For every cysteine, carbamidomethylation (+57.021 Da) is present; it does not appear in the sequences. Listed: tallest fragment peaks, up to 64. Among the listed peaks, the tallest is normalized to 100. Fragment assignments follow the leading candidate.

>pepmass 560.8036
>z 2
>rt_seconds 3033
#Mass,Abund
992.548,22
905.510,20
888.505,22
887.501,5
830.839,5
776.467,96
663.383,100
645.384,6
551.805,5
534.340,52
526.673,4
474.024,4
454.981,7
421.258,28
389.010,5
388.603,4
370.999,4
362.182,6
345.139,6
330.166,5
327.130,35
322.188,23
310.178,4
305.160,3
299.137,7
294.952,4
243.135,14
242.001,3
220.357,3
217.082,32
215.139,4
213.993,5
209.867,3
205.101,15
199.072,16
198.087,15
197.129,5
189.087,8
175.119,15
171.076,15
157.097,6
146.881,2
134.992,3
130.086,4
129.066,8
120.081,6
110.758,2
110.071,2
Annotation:
120.08,F immonium
129.07,b(2)
175.12,y(1)
189.09,internal SE-28
198.09,b(3)-18
199.07,internal SE-18
215.14,internal EI-28
217.08,internal SE
243.14,internal EI
305.16,y(2)-17
322.19,y(2)
327.13,b(4)-18
330.17,internal SEI
345.14,b(4)
421.26,y(3)
534.34,y(4)
663.38,y(5)
776.47,y(6)
887.50,y(7)-18
905.51,y(7)
992.55,y(8)
What it could be:
* GASEIELVFR (0.99)
PTMs: none; Molecular formula: C50H81N13O16; Matched intensity: 77%; Protein: E3 ubiquitin-protein ligase RING2 (RNF2, Q99496); Location: 222-231

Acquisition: Species sampled: Homo sapiens. Spectra were acquired by HCD fragmentation.